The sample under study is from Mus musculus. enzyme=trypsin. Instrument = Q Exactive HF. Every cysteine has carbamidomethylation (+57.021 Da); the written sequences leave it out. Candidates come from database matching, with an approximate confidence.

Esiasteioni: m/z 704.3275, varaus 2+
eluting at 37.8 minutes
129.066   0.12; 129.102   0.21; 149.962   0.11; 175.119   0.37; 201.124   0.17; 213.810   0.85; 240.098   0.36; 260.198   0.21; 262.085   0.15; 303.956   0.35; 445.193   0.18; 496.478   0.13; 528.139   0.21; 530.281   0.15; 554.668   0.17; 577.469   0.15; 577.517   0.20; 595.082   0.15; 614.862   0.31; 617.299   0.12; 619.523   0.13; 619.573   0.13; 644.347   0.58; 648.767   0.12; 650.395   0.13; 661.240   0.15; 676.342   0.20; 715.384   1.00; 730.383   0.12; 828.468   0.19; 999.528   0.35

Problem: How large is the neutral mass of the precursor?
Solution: Neutral mass = 2 × (m/z − 1.00728) = 1406.640 Da.

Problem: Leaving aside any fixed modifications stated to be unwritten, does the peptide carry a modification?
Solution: Yes. What should be reported: oxidation on M2 and oxidation on M3.

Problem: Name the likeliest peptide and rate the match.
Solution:
1. NM(ox)M(ox)GNIAGANNLR, probability 99%

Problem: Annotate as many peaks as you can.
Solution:
- y1, 175.12
- b2, 262.09
- y6, 644.35
- y7, 715.38
- y8, 828.47
- y10, 999.53